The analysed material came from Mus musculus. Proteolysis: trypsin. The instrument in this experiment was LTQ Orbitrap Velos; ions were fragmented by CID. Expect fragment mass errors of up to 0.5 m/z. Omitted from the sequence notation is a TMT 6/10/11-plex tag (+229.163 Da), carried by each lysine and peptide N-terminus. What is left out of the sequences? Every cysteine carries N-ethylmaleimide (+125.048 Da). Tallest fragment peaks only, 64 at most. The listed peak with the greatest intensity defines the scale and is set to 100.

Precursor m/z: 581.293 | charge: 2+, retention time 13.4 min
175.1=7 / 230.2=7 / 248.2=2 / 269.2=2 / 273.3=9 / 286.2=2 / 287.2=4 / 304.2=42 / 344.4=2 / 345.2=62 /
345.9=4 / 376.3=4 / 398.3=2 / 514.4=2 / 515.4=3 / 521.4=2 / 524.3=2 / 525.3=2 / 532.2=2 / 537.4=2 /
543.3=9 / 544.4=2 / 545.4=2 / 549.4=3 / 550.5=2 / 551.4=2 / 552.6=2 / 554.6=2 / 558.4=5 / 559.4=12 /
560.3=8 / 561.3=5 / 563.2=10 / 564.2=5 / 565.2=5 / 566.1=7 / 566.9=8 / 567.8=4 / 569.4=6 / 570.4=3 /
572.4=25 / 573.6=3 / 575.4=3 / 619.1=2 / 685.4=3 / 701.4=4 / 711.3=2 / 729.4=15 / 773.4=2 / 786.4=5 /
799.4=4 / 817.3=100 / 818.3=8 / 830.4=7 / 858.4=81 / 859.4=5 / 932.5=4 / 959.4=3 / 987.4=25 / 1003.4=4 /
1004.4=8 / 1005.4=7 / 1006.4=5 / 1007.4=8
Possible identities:
1) DPTWEER, near certain
Modified residues: only the fixed ones
Chemical formula: C48[13C]4H77N12[15N]O17
Calculated mass: 1160.5665 Da
Bonds covered: 5 of 6
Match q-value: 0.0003
Measured neutral mass: 1160.571 Da
Peak annotations:
175.1=7 [y(1)+] / 230.2=7 [none] / 248.2=2 [none] / 269.2=2 [none] / 273.3=9 [none] / 286.2=2 [y(2)-H2O+] / 287.2=4 [y(2)-NH3+] / 304.2=42 [y(2)+] / 344.4=2 [none] / 345.2=62 [b(1)+] /
345.9=4 [none] / 376.3=4 [none] / 398.3=2 [none] / 514.4=2 [none] / 515.4=3 [a(3)+] / 521.4=2 [none] / 524.3=2 [none] / 525.3=2 [b(3)-H2O+] / 532.2=2 [none] / 537.4=2 [none] /
543.3=9 [b(3)+] / 544.4=2 [b(3)+ isotope] / 545.4=2 [none] / 549.4=3 [none] / 550.5=2 [none] / 551.4=2 [none] / 552.6=2 [none] / 554.6=2 [none] / 558.4=5 [none] / 559.4=12 [none] /
560.3=8 [none] / 561.3=5 [none] / 563.2=10 [none] / 564.2=5 [none] / 565.2=5 [none] / 566.1=7 [none] / 566.9=8 [none] / 567.8=4 [none] / 569.4=6 [none] / 570.4=3 [none] /
572.4=25 [prec-H2O++] / 573.6=3 [none] / 575.4=3 [none] / 619.1=2 [none] / 685.4=3 [none] / 701.4=4 [a(4)+] / 711.3=2 [b(4)-H2O+] / 729.4=15 [b(4)+] / 773.4=2 [none] / 786.4=5 [none] /
799.4=4 [y(6)-H2O+] / 817.3=100 [y(6)+] / 818.3=8 [y(6)+ isotope] / 830.4=7 [a(5)+] / 858.4=81 [b(5)+] / 859.4=5 [b(5)+ isotope] / 932.5=4 [none] / 959.4=3 [a(6)+] / 987.4=25 [b(6)+] / 1003.4=4 [none] /
1004.4=8 [none] / 1005.4=7 [none] / 1006.4=5 [none] / 1007.4=8 [none]